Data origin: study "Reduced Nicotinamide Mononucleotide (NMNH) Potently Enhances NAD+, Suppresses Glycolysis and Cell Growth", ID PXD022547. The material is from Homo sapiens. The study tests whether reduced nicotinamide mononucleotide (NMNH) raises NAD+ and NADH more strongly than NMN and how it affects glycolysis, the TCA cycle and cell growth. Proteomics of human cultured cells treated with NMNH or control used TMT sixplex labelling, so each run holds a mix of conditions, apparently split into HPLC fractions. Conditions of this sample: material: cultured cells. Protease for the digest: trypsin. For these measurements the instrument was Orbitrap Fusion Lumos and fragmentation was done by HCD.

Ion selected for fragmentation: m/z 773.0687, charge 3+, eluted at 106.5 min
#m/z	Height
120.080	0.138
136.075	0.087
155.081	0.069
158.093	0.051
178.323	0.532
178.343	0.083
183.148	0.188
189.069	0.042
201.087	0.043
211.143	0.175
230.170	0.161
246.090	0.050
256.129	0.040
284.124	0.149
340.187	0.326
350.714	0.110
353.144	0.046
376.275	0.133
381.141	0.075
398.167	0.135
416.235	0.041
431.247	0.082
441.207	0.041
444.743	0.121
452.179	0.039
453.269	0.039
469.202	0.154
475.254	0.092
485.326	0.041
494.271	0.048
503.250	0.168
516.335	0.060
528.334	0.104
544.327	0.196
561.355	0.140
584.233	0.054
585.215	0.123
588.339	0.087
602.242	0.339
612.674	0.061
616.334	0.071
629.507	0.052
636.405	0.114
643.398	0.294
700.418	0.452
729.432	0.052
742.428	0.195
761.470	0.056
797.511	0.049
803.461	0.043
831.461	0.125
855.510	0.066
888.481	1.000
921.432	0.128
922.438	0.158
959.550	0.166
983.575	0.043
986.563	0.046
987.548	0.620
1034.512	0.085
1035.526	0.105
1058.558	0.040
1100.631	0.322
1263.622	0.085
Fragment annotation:
y6: 602.24
b2: 431.25
b3: 544.33
b4: 643.40
b5: 700.42
b6: 831.46
b7: 888.48
b8: 987.55
b9: 1100.63
y6-H2O: 584.23
y6-NH3: 585.22
a3: 516.34
a6: 803.46
a8: 959.55
int PG: 155.08
int IP-CO: 183.15
int GM: 189.07
int IP: 211.14
int GMG: 246.09
int PGE: 284.12
int PLE: 340.19
int PGEN: 398.17
int IPLE: 453.27
int PGENA: 469.20
int PLEY: 503.25
int PLEYL: 616.33
immonium Y: 136.08
tag ion: 230.17
Call: (+229.16)-SNLVGMGVIPLEYLPGENAD
Estimated probability: 0.90
Other candidates: none in contention
Modifications: a TMT 6/10/11-plex tag on the N-terminus
Elemental formula: C100[13C]4H166N23[15N]O33S
Calculated monoisotopic mass: 2316.1874 Da
Error: -1.4 ppm
Matched intensity: 63%
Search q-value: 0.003
Protein match: Cytoplasmic aconitate hydratase (ACO1, P21399)
Residues: 806-825
Specificity: one end was not made by the enzyme
Stretches of unproven order: S1-N2, P10-L14, P15-D20